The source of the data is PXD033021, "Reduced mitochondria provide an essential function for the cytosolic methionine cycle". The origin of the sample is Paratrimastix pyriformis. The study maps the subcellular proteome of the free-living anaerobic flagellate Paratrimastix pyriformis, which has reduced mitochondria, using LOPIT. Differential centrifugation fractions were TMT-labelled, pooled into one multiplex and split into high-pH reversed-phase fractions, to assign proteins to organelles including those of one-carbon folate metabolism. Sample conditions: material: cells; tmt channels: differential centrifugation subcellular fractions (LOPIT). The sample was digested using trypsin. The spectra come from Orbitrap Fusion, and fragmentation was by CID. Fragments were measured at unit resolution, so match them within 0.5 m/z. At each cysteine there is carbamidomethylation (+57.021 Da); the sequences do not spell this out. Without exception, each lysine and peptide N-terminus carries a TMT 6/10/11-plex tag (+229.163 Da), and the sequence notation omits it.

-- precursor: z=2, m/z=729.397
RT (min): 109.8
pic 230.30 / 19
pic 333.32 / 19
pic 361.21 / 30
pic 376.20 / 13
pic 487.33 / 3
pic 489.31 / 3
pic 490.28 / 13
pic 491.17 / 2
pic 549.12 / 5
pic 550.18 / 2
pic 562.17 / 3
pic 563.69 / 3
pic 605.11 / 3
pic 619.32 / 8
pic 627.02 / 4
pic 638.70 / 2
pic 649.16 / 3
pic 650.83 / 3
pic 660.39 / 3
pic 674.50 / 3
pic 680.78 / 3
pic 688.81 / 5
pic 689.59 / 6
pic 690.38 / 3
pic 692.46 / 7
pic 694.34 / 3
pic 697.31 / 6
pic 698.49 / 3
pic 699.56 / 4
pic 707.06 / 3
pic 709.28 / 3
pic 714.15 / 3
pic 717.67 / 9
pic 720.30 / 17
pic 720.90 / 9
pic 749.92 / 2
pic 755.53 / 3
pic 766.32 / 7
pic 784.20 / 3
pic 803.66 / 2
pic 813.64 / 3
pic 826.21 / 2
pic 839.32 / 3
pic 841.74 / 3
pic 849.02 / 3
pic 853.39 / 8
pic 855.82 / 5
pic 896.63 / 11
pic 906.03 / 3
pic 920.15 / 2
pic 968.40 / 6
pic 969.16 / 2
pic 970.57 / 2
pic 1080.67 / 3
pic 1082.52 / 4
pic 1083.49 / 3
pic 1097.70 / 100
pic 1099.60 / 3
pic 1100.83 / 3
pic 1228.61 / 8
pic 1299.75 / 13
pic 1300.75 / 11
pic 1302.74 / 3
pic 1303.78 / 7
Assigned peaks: 376.20 y1, 490.28 y2, 619.32 y3, 766.32 y4, 853.39 y5, 1097.70 y7, 361.21 b1, 692.46 b4, 839.32 b5, 968.40 b6, 1082.52 b7, 333.32 a1, 720.30 prec-H2O 2+, 491.17 y2 13C, 1083.49 b7 13C
Possible peptides:
- MPFSFENK	99%
Mods: only the fixed ones
Theoretical neutral mass: 1456.7790 Da
Intensity explained: 53%
Bond coverage: 6 of 7
From protein: Membrane protein (PAPYR_5999, A0ABQ8ULF5)
Residues: 138-145
Residues whose order the peaks leave open: P2-F3